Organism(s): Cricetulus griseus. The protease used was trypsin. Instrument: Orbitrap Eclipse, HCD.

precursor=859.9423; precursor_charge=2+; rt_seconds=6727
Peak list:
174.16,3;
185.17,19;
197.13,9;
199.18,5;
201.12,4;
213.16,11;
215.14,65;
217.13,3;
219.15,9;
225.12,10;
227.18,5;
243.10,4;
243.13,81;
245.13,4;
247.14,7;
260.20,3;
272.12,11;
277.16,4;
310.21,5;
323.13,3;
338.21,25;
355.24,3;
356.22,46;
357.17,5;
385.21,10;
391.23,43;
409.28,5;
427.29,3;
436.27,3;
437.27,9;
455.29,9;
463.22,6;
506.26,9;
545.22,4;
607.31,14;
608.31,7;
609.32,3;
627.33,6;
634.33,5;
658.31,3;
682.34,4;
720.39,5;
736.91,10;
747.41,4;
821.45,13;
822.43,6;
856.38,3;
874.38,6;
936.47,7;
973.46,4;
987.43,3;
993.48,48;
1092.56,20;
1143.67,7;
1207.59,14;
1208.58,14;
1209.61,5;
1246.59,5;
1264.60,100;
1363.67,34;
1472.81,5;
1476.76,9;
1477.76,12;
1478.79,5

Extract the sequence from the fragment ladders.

The precursor ion at m/z 859.9423 carries charge 2+, so its neutral mass is 1717.870 Da.

y series (read from the C-terminus; start 19.018, water plus a proton):
y ion 391.23: +372.21 = a gap that this step does not resolve
y ion 506.26: +115.03 = D
y ion 607.31: +101.05 = T
y ion 720.39: +113.08 = L/I
y ion 821.45: +101.06 = T
y ion 936.47: +115.02 = D
y ion 993.48: +57.01 = G
y ion 1092.56: +99.08 = V
y ion 1207.59: +115.03 = D
y ion 1264.60: +57.01 = G
y ion 1363.67: +99.07 = V
y ion 1476.76: +113.09 = L/I
Remainder from the last y ion to MH+: 242.12 = a gap that could be E + L/I, or N + Q

The b ladder begins at 1.007 (a proton) and is read from the N-terminus:
b2 243.13: +242.12 = a gap that could be E + L/I, or K + N
b3 356.22: +113.09 = L/I
b4 455.29: +99.07 = V
b6 627.33: +172.04 = a gap that could be D + G

These steps get as far as {242.12}LVGDVGDTLTD{372.21}, leaving the gaps open. Mass does not tell L from I, so L stands for either.

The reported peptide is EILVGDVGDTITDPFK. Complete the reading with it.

242.12 Da is EI, whose residues add up to 242.127.
372.21 Da is PFK, whose residues add up to 372.216.
Its calculated mass is 1717.877 Da, and the precursor gives 1717.870.

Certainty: 99%
Peak assignments:
185.17 LV-CO internal
199.18 IL-CO internal
213.16 LV internal
215.14 a2
217.13 PF-CO internal
225.12 b2-H2O
227.18 IL internal
243.13 b2
245.13 PF internal
272.12 VGD internal
277.16 y2-NH3
338.21 b3-H2O
356.22 b3
385.21 LVGD internal
391.23 y3
427.29 a4
437.27 b4-H2O
455.29 b4
506.26 y4
607.31 y5
609.32 b6-H2O
627.33 b6
682.34 y13^2
720.39 y6
821.45 y7
936.47 y8
993.48 y9
1092.56 y10
1207.59 y11
1208.58 y11 isotope
1246.59 y12-H2O
1264.60 y12
1363.67 y13
1476.76 y14
1477.76 y14 isotope